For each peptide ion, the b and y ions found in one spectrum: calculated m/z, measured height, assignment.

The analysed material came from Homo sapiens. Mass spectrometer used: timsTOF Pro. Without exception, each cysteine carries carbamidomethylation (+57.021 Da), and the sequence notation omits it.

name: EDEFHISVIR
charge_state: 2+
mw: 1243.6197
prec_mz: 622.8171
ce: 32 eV
msms:
- [245.077, 95, "b2"]
- [288.203, 72, "y2"]
- [374.119, 55, "b3"]
- [387.271, 62, "y3"]
- [474.303, 36, "y4"]
- [521.188, 46, "b4"]
- [587.388, 100, "y5"]
- [658.247, 79, "b5"]
- [724.446, 84, "y6"]
- [771.331, 79, "b6"]
- [858.363, 87, "b7"]
- [871.515, 39, "y7"]

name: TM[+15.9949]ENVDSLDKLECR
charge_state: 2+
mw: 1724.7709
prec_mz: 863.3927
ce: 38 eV
msms:
- [249.090, 67, "b2"]
- [335.150, 73, "y2"]
- [378.133, 12, "b3"]
- [464.192, 73, "y3"]
- [492.176, 55, "b4"]
- [577.276, 60, "y4"]
- [591.244, 63, "b5"]
- [705.371, 100, "y5"]
- [706.271, 39, "b6"]
- [793.303, 52, "b7"]
- [820.398, 38, "y6"]
- [906.387, 63, "b8"]
- [933.482, 44, "y7"]
- [1020.514, 11, "y8"]
- [1021.414, 38, "b9"]
- [1135.541, 47, "y9"]
- [1234.610, 23, "y10"]
- [1348.653, 31, "y11"]

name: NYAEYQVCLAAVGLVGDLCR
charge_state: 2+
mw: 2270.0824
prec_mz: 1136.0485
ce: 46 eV
msms:
- [278.114, 27, "b2"]
- [335.150, 20, "y2"]
- [349.151, 62, "b3"]
- [448.234, 19, "y3"]
- [478.193, 45, "b4"]
- [563.261, 30, "y4"]
- [620.282, 100, "y5"]
- [641.257, 51, "b5"]
- [719.350, 49, "y6"]
- [769.315, 48, "b6"]
- [832.435, 37, "y7"]
- [868.384, 58, "b7"]
- [889.456, 75, "y8"]
- [988.524, 21, "y9"]
- [1028.414, 9, "b8"]
- [1059.562, 15, "y10"]
- [1130.599, 19, "y11"]
- [1141.498, 7, "b9"]
- [1212.535, 8, "b10"]
- [1243.683, 13, "y12"]
- [1283.573, 13, "b11"]
- [1382.641, 14, "b12"]
- [1403.713, 29, "y13"]
- [1439.662, 14, "b13"]
- [1502.782, 8, "y14"]